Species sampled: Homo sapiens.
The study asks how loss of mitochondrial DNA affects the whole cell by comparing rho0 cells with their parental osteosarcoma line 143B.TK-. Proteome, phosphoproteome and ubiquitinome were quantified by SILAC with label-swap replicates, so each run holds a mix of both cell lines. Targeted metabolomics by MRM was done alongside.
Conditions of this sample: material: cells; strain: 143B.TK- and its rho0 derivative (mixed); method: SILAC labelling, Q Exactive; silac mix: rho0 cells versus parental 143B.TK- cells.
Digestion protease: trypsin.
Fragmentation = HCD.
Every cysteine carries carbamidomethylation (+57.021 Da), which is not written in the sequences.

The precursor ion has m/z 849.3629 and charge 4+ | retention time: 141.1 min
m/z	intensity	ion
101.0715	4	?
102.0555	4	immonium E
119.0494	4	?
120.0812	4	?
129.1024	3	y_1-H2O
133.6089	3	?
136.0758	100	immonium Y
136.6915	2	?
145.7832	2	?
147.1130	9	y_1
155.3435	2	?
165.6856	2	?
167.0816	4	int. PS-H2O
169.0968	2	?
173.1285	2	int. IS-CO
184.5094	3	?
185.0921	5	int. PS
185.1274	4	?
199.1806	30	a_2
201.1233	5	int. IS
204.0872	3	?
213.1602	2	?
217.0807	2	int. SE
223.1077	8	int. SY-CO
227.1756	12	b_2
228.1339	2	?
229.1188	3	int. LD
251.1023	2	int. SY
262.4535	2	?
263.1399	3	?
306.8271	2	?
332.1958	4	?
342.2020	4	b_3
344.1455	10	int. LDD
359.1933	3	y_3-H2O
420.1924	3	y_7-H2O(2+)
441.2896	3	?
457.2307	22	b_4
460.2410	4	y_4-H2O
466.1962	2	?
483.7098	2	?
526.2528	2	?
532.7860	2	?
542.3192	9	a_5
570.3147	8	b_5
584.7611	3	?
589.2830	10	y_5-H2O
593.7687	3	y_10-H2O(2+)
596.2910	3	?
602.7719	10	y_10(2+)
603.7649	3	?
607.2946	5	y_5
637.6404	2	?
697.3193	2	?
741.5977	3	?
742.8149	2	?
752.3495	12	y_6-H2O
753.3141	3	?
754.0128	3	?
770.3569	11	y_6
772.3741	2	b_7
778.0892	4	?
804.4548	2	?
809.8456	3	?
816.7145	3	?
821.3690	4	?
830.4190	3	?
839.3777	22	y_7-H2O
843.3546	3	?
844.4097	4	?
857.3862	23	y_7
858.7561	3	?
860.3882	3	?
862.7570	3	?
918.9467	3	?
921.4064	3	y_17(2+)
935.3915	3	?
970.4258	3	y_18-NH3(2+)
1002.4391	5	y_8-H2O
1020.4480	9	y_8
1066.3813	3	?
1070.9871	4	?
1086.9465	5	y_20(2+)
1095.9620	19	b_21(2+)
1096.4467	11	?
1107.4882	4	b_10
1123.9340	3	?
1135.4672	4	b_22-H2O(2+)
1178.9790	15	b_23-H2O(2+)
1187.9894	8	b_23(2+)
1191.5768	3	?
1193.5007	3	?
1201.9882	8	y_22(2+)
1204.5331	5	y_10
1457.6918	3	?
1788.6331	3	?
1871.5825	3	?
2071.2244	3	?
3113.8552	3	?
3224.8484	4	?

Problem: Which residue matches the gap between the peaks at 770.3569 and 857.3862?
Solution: The interval measures 87.0293 and matches serine (S), residue mass 87.0320.

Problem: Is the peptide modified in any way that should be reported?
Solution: Yes; deamidation on N7.

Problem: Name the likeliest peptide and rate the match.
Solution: LLDDISN(deam)GYDDSEDGGHTLGDPSYSYETTEK, probability 99%

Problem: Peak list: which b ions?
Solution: b2, b3, b4, b5, b7, b10, b21 and b23.

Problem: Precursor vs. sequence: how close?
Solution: The calculated m/z comes out at 849.3615, for an error of +1.7 ppm.

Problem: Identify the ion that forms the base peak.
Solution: m/z 136.0758 = immonium Y; the immonium ion of tyrosine.